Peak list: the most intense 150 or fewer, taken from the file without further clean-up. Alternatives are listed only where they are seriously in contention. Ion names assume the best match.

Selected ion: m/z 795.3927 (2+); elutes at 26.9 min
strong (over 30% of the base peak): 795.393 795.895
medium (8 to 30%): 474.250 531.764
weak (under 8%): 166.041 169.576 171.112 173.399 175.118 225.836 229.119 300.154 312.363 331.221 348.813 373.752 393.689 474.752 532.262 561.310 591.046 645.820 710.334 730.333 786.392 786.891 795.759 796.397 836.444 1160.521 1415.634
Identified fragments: y1 at 175.118, y2 at 331.221, y4 at 561.310, y8^2 at 474.250, y9^2 at 531.764, y11^2 at 645.820, y12^2 at 710.334, b2 at 171.112, b3 at 300.154, b7 at 730.333, y10-NH3 at 1160.521, p-H2O^2 at 786.392, p-NH3^2 at 786.891, p^2 at 795.393, int LD at 229.119, y8^2 isotope at 474.752, y9^2 isotope at 532.262, p^2 isotope at 795.895, p^2 2nd isotope at 796.397
ID: VAELDDSLADTERR
Estimated confidence: 0.99
Lower-ranked matches: none found
Modifications: none | Calculated mass: 1588.7693 Da | Intensity explained: 91% | Cleavages seen: 8 of 13 | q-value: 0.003 | Organism: Ferrimicrobium acidiphilum | Precursor neutral mass: 1588.771 Da

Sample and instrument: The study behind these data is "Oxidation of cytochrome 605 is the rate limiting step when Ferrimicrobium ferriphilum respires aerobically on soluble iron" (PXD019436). Species: Ferrimicrobium acidiphilum DSM 19497. Experimental condition: run type: fraction series; strain: DSM 19497; material: cells; fraction: basic reverse phase fraction 03. Cleaved with trypsin. Fragmentation: HCD; instrument: Orbitrap Fusion.